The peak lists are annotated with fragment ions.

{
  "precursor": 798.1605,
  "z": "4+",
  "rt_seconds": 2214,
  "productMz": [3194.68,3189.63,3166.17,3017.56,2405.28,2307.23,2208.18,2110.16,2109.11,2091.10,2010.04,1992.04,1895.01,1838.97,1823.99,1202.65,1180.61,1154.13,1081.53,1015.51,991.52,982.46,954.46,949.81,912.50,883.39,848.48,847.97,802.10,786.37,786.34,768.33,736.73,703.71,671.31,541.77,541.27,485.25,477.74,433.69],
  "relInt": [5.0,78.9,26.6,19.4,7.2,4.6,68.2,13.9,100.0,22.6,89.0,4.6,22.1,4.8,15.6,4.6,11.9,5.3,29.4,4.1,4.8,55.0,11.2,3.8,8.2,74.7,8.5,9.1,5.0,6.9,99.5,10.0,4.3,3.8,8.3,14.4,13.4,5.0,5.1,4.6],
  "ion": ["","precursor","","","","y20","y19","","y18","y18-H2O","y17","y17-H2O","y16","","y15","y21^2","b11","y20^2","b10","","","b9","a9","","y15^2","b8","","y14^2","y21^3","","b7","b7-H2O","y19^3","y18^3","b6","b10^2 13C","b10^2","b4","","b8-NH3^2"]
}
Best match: DRVNEGDPVVVDAETQEAWLRPRPDVVK
ID confidence: good, 90%
Modified residues: none | Error: -2.7 ppm | Intensity explained: 88% | Cleavages seen: 10 of 27 | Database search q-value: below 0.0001 | Protein: phosphoenolpyruvate--protein phosphotransferase (ptsP, A0A0H3C823) | Taxon: Caulobacter vibrioides | Measured neutral mass: 3188.613 Da

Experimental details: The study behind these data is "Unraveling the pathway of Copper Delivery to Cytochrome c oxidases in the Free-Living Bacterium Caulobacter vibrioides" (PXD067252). Organism: Caulobacter vibrioides NA1000. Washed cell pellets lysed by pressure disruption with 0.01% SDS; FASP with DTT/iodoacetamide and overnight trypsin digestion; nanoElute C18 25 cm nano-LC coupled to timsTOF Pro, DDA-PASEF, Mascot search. Conditions of this sample: strain: NA1000; material: whole cells. Proteolysis was carried out with trypsin. The experiment used timsTOF Pro as its mass spectrometer.